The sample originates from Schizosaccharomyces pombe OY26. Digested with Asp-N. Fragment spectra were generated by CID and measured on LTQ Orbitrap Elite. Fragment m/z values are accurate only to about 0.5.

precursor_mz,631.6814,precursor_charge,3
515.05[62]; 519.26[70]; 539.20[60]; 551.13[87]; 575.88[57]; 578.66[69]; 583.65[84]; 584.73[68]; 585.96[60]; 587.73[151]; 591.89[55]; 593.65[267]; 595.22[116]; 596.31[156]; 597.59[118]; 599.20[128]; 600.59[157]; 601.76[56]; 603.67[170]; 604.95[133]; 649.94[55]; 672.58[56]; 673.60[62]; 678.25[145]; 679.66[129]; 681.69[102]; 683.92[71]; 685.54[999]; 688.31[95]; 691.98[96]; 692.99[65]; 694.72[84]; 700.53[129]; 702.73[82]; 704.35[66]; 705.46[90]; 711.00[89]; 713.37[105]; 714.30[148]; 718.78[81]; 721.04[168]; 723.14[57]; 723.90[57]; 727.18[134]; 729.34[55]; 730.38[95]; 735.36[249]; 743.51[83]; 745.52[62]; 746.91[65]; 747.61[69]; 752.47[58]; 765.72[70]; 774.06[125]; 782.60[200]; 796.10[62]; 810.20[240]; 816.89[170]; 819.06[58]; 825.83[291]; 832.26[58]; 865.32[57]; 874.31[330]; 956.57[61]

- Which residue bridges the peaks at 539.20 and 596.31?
  Gap of 57.11 observed, consistent with residue mass 57.02 for glycine (G).

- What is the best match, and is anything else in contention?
  DKSHAGELVNVLRQAKQ (99%)

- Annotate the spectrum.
  743.51 = y6, 956.57 = y8, 713.37 = y13^2, 539.20 = b5, 596.31 = b6, 810.20 = b15^2, 874.31 = b16^2

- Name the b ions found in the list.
  b5, b6, b15 and b16.

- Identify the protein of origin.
  ATP-dependent RNA helicase dbp3 (dbp3, Q10202), residues 524 to 540.

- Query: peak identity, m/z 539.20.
  The ion b5 gives the peak at m/z 539.20; it corresponds to the first 5 residues (DKSHA), charge 1+.

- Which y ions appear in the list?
  y6, y8 and y13.